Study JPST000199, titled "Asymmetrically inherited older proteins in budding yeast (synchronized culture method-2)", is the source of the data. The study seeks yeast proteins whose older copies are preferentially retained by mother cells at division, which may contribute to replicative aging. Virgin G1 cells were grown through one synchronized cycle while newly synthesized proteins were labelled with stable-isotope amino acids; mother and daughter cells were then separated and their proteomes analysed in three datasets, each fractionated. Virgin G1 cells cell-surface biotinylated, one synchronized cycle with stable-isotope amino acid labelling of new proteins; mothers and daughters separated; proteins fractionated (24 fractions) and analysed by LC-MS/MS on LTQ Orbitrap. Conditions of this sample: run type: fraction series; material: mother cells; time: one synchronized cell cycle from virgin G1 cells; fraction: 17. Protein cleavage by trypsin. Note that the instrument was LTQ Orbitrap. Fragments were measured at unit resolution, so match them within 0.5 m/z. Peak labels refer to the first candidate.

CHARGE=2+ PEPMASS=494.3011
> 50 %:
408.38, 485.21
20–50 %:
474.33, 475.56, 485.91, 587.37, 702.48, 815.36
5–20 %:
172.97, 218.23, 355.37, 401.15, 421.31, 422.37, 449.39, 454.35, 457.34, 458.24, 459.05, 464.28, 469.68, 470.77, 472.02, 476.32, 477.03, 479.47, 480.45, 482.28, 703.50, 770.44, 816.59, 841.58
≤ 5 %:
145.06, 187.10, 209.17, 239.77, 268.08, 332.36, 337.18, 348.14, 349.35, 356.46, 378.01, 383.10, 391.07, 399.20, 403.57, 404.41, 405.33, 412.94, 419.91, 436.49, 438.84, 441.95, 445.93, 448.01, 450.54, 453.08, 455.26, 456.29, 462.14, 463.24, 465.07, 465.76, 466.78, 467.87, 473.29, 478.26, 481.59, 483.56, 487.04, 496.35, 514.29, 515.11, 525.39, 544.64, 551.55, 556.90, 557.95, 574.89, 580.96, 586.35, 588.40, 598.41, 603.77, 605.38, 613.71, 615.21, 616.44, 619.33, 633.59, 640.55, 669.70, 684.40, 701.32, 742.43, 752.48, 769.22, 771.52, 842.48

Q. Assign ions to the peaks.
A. y4 474.33, y5 +I 587.37, y6 +D 702.48, y7 +I 815.36, y7^2+ 408.38, b2 +AT 172.97, b4 +ID 401.15, b5 +I 514.29, y4-NH3 457.34, b3-H2O 268.08, b4-H2O 383.10, p-H2O^2+ 485.21, b5 M+1 515.11, y5 M+1 588.40, y6 M+1 703.50

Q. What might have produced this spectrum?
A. ATIDILHAK[Label:13C(6)] (firm)

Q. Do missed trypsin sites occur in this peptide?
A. The peptide contains none.